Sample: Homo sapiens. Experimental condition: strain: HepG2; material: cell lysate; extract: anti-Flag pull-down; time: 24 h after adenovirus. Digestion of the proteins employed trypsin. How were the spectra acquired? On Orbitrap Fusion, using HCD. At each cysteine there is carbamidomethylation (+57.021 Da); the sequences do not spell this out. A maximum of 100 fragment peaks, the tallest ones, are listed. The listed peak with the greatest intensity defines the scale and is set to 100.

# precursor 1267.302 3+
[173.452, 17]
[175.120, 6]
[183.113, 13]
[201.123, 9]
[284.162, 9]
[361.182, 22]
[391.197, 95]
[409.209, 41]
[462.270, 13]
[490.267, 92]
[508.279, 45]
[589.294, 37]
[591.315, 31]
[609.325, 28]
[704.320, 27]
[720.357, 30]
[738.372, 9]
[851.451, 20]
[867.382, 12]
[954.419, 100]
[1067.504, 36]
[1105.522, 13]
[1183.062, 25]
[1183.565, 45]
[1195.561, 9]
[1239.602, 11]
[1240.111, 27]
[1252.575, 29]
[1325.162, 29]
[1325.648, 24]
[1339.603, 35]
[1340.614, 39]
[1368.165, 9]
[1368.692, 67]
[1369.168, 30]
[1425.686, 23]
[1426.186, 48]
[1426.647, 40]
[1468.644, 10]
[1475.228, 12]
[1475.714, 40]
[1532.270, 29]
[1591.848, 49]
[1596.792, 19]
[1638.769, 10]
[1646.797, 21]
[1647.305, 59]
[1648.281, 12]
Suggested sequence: (-17.03)-QPVTVTELVDSGILRPSTVNELESGQISYDEVGER - 0.99
Chemical formula: C163H263N43O61
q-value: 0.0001
Taxon: Homo sapiens
Measured neutral mass: 3798.884 Da
Matched peaks:
y(1) 175.120
int VT-H2O 183.113
int VT 201.123
y(3) 361.182
b(4)-H2O 391.197
b(4) 409.209
b(5)-H2O 490.267
b(5) 508.279
y(5) 589.294
b(6)-H2O 591.315
b(6) 609.325
y(6) 704.320
b(7)-H2O 720.357
b(7) 738.372
b(8) 851.451
y(7) 867.382
y(8) 954.419
y(9) 1067.504
y(21)²⁺ 1183.062
y(21)²⁺ M+1 1183.565
y(10) 1195.561
y(22)²⁺ 1239.602
y(22)²⁺ M+1 1240.111
y(11) 1252.575
y(12) 1339.603
y(12) M+1 1340.614
y(25)²⁺ 1368.165
y(26)²⁺ 1425.686
y(26)²⁺ M+1 1426.186
y(13) 1468.644
y(27)²⁺ 1475.228
b(15) 1591.848
y(30)²⁺ 1646.797
y(30)²⁺ M+1 1647.305